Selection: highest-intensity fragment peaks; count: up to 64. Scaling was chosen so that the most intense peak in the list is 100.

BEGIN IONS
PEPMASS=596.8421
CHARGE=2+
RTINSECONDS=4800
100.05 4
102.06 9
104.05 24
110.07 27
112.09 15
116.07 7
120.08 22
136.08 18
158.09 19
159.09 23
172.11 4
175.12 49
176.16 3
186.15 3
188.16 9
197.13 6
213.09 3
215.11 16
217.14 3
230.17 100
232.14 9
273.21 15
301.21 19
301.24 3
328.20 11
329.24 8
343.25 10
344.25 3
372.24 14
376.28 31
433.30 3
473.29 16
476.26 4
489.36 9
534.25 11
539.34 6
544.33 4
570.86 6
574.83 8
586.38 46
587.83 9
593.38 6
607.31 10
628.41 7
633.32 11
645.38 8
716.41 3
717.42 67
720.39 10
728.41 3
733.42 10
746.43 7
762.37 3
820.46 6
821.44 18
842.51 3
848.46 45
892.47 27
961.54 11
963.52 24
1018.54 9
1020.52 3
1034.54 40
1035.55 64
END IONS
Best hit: (+229.16)-AATLMMLGR [99%]
Mods: a TMT 6/10/11-plex tag on the N-terminus | Monoisotopic mass: 1191.6671 Da | Neutral mass: 1191.670 Da | Residues whose order the peaks leave open: none
Peaks accounted for:
175.12 y1
232.14 y2
476.26 y4
607.31 y5
720.39 y6
821.44 y7
892.47 y8
301.21 b1
372.24 b2
586.38 b4
717.42 b5
848.46 b6
961.54 b7
158.09 y1-NH3
215.11 y2-NH3
328.20 y3-NH3
273.21 a1
344.25 a2
820.46 a6
587.83 precursor-H2O(2+)
104.05 immonium M
112.09 immonium R-NH3
230.17 cleaved tag

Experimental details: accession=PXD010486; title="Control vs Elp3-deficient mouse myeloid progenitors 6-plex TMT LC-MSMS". The specimen is from Mus musculus. Experimental condition: material: bone marrow myeloid progenitor cells (Lineage- Sca1- Kit+); genotypes mixed: control (Elp3 floxed) and Elp3-deficient (Elp3 floxed vav-iCre), 3 each. Protease used: trypsin. The instrument used was Q Exactive.